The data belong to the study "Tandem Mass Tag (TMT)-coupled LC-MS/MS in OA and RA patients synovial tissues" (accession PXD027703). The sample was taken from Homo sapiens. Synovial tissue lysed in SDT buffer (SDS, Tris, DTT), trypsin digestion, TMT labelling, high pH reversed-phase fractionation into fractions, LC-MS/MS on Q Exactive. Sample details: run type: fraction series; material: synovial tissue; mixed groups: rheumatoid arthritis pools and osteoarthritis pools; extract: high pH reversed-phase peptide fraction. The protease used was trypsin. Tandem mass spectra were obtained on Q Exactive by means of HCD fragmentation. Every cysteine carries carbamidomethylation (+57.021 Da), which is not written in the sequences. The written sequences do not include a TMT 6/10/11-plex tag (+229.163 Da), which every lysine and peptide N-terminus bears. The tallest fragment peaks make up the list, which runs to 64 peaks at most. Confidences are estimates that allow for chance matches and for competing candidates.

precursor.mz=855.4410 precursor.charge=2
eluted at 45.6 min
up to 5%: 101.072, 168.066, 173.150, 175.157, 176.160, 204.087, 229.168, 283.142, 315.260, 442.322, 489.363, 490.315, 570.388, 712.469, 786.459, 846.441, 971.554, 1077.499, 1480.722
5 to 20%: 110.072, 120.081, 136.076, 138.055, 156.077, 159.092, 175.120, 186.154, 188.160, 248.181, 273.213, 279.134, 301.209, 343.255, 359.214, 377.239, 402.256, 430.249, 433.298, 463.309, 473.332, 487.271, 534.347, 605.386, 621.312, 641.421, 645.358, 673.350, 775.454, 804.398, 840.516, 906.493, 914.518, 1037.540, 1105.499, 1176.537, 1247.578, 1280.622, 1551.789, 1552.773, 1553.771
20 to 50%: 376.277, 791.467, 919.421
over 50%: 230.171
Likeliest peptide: AEGWMDWAASK - 99%
Mods: only the fixed ones | Monoisotopic mass: 1708.8649 Da | Cleavages seen: 10 of 10 | Peptide ends: one end was not made by the enzyme | Order not fixed by the main ion series: none
Marked peaks: 159.09 imm W, 230.17 intact tag, 273.21 a1, 301.21 b1, 376.28 y1, 402.26 a2, 430.25 b2, 463.31 y2, 487.27 b3, 534.35 y3, 605.39 y4, 645.36 a4, 673.35 b4, 791.47 y5, 804.40 b5, 846.44 prec-H2O²⁺, 906.49 y6, 919.42 b6, 1037.54 y7, 1077.50 a7, 1105.50 b7, 1176.54 b8, 1247.58 b9, 1280.62 y9